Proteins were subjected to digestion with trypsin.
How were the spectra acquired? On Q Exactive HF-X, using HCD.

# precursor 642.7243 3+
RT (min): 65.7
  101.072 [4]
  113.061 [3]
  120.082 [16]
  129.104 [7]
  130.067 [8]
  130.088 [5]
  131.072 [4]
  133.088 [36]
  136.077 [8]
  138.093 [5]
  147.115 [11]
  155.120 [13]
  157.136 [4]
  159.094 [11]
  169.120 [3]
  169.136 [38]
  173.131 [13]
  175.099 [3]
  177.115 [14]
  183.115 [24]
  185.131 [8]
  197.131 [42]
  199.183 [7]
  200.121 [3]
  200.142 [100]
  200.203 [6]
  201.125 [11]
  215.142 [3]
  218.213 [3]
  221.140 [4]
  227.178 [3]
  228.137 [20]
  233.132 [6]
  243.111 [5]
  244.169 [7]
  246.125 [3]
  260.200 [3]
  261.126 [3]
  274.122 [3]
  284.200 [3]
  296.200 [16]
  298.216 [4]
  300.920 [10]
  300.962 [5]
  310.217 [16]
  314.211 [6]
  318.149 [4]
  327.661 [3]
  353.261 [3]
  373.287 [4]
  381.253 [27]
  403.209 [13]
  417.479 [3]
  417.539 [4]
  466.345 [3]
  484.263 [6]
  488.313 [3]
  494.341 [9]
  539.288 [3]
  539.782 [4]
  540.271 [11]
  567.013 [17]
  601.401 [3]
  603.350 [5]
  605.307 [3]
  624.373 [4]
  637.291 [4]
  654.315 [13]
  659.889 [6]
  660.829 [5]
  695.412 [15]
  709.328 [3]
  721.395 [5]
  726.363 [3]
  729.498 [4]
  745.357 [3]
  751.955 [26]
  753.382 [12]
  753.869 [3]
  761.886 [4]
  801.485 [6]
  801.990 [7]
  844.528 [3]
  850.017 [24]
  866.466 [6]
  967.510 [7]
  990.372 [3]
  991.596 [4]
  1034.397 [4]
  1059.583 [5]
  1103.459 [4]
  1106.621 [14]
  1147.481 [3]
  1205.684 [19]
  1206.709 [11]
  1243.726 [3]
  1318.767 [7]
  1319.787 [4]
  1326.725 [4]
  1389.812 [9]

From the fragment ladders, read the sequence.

In neutral form, the 3+ precursor at m/z 642.7243 has a mass of 1925.151 Da.

Here is the y series, read from the C-terminus and starting from water plus a proton (19.018):
y1 147.115: +128.097 = K
y2 260.200: +113.085 = L/I
y3 373.287: +113.087 = L/I
y4 488.313: +115.026 = D
y5 601.401: +113.088 = L/I
y6 729.498: +128.097 = K
y7 844.528: +115.030 = D
y8 991.596: +147.068 = F
y9 1106.621: +115.025 = D
y10 1205.684: +99.063 = V
y11 1318.767: +113.083 = L/I
y12 1389.812: +71.045 = A
Gap from the last y ion to MH+: 536.35 = an unassigned stretch

Partial sequence: <536.35>ALVDFDKLDLLK. I and L are not distinguished.

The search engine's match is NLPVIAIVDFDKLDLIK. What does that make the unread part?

536.35 = NLPVI (calculated 536.332)
Its calculated mass is 1925.124 Da, and the precursor gives 1925.151.

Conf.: 0.99
Fragment annotation:
- 120.082: imm(F)
- 129.104: y1-H2O
- 130.088: y1-NH3
- 147.115: y1
- 200.142: a2
- 228.137: b2
- 260.200: y2
- 284.200: int VIA
- 298.216: int IAI
- 310.217: int LPV
- 373.287: y3
- 381.253: int PVIA
- 488.313: y4
- 494.341: int PVIAI
- 567.013: y15+++
- 601.401: y5
- 603.350: y10++
- 659.889: y11++
- 695.412: y12++
- 729.498: y6
- 751.955: y13++
- 801.485: y14++
- 801.990: y14++ M+1
- 844.528: y7
- 850.017: y15++
- 991.596: y8
- 1106.621: y9
- 1205.684: y10
- 1318.767: y11
- 1389.812: y12